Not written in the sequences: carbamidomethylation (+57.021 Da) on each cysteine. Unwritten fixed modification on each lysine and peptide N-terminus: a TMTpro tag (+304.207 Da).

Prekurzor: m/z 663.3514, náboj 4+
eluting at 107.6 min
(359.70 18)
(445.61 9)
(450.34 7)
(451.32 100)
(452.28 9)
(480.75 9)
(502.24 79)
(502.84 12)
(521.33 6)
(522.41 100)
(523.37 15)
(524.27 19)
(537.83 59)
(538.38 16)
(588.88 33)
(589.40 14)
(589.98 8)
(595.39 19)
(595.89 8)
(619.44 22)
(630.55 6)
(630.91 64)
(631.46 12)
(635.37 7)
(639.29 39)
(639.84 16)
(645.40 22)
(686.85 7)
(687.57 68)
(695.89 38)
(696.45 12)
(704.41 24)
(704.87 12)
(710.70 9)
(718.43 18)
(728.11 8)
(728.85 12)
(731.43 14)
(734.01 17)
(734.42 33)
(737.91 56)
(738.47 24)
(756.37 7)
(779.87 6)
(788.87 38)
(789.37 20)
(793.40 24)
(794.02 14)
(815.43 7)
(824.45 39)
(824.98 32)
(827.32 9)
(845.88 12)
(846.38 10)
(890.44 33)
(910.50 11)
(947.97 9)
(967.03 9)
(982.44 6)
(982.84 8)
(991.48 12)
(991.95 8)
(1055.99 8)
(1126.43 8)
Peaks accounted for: 451.32 y1 +K; 522.41 y2 +A; 756.37 y4 +SF; 524.27 y7++ +SFG; 588.88 y8++ +E; 695.89 y10++ +IT; 731.43 y11++ +A; 788.87 y12++ +D; 824.45 y13++ +A; 967.03 y16++ +GDL; 619.44 b4; 718.43 b5 +V; 890.44 b7 +GD; 595.39 b10++ +LAD; 630.91 b11++ +A; 687.57 b12++ +I; 737.91 b13++ +T; 845.88 b15++ +ES; 947.97 b17++ +FG; 991.48 b18++ +S; 686.85 y10-H2O++; 779.87 y12-H2O++; 815.43 y13-H2O++; 793.40 b14-H2O++; 910.50 b16-H2O++; 982.44 b18-H2O++; 1055.99 b19-H2O++; 452.28 y1 13C; 523.37 y2 13C
Suggested sequence: AADGVGDLADAITESFGSFAK
Conf.: 99%
Elemental formula: C105[13C]14H186N24[15N]4O39 | Calculated monoisotopic mass: 2649.3783 Da | Precursor error: -0.7 ppm | Matched intensity: 57% | Backbone bonds with an ion: 15 of 20 | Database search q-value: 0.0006 | Protein: Superoxide dismutase (KY5_2762, A0A291Q7L3) | Specificity: one end was not made by the enzyme | Residues the ladder does not order: A1-G4, G6-D7, F16-G17

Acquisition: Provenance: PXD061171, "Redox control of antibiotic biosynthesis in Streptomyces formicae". Derived from Streptomyces formicae. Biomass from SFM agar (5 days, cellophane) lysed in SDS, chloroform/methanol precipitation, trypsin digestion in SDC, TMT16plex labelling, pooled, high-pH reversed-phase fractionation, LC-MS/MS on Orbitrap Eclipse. Sample conditions: material: whole-cell biomass; medium: SFM agar; time: 5 days growth. The proteins were cleaved with trypsin. Run on Orbitrap Eclipse, fragmented with CID. Expect fragment mass errors of up to 0.5 m/z.